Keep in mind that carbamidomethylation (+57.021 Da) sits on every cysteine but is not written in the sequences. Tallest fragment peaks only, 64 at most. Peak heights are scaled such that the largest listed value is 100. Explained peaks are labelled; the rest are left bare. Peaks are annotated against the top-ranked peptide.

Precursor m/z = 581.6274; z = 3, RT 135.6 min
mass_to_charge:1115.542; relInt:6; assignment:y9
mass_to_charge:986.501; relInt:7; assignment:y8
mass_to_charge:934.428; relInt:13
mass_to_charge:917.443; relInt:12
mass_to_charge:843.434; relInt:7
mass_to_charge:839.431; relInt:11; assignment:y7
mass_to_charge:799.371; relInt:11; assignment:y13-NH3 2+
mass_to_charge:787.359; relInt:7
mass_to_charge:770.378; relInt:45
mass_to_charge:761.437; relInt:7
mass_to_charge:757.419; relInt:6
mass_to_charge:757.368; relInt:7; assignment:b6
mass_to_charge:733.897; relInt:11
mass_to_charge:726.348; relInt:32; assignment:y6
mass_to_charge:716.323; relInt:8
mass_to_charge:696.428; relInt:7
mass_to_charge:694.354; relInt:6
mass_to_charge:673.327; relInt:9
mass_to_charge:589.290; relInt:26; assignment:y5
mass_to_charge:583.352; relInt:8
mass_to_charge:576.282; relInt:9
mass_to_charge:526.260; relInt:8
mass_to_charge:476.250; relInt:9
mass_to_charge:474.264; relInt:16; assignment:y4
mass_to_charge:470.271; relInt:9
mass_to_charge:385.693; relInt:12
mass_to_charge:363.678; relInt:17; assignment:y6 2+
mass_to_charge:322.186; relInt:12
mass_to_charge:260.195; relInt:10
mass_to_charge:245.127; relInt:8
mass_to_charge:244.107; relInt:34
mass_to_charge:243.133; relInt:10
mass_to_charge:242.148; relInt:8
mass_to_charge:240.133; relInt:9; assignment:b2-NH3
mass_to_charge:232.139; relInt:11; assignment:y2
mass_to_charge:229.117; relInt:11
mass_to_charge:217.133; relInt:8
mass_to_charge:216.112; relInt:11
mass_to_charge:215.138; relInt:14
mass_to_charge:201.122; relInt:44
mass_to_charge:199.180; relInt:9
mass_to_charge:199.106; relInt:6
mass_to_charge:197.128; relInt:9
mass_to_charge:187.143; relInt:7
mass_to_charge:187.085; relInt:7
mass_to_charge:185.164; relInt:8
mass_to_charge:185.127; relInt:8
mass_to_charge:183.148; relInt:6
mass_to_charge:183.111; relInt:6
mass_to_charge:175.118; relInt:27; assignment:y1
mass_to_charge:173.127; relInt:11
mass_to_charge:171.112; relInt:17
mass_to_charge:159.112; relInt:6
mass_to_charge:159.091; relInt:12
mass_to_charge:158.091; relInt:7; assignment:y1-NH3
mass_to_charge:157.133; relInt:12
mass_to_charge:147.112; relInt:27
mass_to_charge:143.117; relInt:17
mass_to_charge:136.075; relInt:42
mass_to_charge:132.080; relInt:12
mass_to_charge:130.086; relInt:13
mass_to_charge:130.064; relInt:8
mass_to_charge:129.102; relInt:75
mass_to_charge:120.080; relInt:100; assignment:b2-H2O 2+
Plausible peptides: {"KQELEEFLHDLEGR": "99%"}
Modified residues: none
Explained intensity: 29%
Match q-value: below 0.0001
From protein: Myosin-9 (MYH9, A0A671YF00)
Observed mass: 1741.860 Da
Order not shown by the fragments: K1-E5, L11-E12

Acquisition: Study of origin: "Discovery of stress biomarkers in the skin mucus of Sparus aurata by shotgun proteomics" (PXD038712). The specimen is from Sparus aurata. Sample conditions: material: skin mucus; treatment: hypoxia. Digestion enzyme: trypsin. Analysis was carried out on Q Exactive.